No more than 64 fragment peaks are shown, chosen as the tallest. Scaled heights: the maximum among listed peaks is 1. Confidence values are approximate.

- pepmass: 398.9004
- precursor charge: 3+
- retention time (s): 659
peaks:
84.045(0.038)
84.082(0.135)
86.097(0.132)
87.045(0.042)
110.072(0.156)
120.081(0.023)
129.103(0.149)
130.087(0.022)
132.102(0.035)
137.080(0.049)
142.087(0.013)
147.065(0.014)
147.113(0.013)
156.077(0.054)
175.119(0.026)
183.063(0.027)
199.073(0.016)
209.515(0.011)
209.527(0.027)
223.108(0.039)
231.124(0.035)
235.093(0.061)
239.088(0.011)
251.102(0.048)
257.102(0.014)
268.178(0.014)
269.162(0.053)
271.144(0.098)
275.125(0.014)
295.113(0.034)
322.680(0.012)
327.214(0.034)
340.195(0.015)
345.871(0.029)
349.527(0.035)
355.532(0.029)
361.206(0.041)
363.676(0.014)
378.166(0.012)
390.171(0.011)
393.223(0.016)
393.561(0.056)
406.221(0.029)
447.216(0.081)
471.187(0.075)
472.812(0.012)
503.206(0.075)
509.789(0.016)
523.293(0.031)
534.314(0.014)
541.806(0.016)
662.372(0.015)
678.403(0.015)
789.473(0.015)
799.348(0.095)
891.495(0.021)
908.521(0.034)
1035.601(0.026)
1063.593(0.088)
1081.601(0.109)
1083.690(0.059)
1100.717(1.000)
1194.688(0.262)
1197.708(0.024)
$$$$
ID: KRFTQKHHL 99%
Mods: none
Backbone bonds with an ion: 5 of 8
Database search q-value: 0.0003
Protein match: Zinc finger protein 777 (ZNF777, Q9ULD5)
Residues: 785-793
Organism: Homo sapiens
Neutral mass: 1193.679 Da
Matched peaks: 1194.69 prec, 110.07 imm H, 84.08 imm K-NH3, 86.10 imm L/I, 1063.59 b8, 269.16 y2, 84.05 imm Q-NH3, 132.10 y1, 908.52 b7-H2O, 523.29 b8-H2O++, 406.22 y3, 1035.60 a8, 120.08 imm F, 393.22 prec-NH3+++, 662.37 y5, 789.47 b6, 268.18 b2-NH3, 534.31 y4, 322.68 b5-NH3++

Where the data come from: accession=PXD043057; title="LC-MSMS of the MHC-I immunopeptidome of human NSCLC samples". The sample is from Homo sapiens. The sample: material: lung tumor tissue; clinical group: non-small cell lung carcinoma; extract: MHC class I immunoprecipitation (W6/32), eluted peptides. Which protease was used? None; the peptides were measured undigested. The measurements were made on orbitrap.